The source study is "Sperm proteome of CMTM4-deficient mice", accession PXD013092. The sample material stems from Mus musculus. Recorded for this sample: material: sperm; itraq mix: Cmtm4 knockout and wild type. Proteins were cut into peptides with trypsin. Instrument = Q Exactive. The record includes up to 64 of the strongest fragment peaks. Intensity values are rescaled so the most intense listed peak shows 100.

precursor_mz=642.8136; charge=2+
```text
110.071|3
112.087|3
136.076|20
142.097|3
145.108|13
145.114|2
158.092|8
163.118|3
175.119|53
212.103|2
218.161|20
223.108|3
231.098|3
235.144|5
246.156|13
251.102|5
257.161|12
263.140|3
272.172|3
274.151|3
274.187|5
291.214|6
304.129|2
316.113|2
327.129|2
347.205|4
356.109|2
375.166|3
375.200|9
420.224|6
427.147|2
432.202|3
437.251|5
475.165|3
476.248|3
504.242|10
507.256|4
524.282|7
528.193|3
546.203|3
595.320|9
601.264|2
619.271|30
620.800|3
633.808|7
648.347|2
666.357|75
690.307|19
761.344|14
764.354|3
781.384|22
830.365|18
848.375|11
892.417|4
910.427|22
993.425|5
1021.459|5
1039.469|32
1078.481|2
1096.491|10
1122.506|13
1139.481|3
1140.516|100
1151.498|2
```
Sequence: [iTRAQ4plex]-TEEDAASYVR
Conf.: very high, 99%
PTMs: an iTRAQ 4-plex tag on the N-terminus; Theoretical neutral mass: 1283.6115 Da; Backbone bonds with an ion: 9 of 9; Source protein: cAMP-dependent protein kinase type I-alpha regulatory subunit (Prkar1a, Q9DBC7); Protein positions: 106-115; Protein's organism: Mus musculus; Peptide ends: one end was not made by the enzyme; Stretches of unproven order: none
Explained peaks: 175.119 is y1 | 274.187 is y2 | 437.251 is y3 | 524.282 is y4 | 595.320 is y5 | 666.357 is y6 | 781.384 is y7 | 910.427 is y8 | 1039.469 is y9 | 246.156 is b1 | 375.200 is b2 | 504.242 is b3 | 619.271 is b4 | 690.307 is b5 | 761.344 is b6 | 848.375 is b7 | 158.092 is y1-NH3 | 257.161 is y2-NH3 | 420.224 is y3-NH3 | 507.256 is y4-NH3 | 648.347 is y6-H2O | 764.354 is y7-NH3 | 892.417 is y8-H2O | 1021.459 is y9-H2O | 601.264 is b4-H2O | 830.365 is b7-H2O | 993.425 is b8-H2O | 218.161 is a1 | 347.205 is a2 | 476.248 is a3 | 633.808 is parent-H2O(2+) | 223.108 is internal-SY-CO | 235.144 is internal-YV-CO | 251.102 is internal-SY | 263.140 is internal-YV | 316.113 is internal-EDA | 112.087 is Imm-R-NH3 | 136.076 is Imm-Y | 145.108 is whole tag